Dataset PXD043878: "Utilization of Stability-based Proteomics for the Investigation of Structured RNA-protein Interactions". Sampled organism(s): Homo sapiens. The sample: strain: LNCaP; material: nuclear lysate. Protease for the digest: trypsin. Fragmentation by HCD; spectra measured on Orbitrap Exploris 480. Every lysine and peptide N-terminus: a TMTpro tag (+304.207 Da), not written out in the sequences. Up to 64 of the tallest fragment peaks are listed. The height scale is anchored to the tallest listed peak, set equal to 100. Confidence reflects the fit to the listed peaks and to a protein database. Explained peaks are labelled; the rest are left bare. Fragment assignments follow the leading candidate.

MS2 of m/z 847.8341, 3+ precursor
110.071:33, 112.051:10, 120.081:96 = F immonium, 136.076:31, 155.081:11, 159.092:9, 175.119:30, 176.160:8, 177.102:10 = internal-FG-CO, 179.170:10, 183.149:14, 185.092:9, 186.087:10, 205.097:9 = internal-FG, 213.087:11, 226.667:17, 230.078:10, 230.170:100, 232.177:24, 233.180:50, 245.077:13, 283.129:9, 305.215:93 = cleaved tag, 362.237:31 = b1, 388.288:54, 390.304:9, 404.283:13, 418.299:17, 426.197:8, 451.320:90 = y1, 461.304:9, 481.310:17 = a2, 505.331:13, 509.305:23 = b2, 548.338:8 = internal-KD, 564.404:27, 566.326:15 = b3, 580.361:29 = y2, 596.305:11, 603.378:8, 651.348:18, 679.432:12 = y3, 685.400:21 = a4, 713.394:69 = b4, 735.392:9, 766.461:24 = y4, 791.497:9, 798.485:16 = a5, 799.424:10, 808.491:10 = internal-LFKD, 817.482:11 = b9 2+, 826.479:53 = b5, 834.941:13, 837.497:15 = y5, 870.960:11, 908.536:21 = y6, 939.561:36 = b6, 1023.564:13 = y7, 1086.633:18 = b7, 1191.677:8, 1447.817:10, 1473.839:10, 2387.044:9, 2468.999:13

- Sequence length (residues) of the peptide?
  Peptide length = 15 residues.

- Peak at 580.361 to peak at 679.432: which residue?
  Spacing 99.071 -> valine (V), residue mass 99.068.

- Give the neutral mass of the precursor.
  From (m/z − 1.00728) × 3 we get 2540.480 Da.

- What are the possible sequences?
  GFGFILFKDAASVEK (99%)

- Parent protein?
  Heterogeneous nuclear ribonucleoprotein A/B (HNRNPAB, Q99729), residues 111 to 125.

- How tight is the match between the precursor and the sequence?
  We calculate m/z 847.8348, so the error is -0.8 ppm.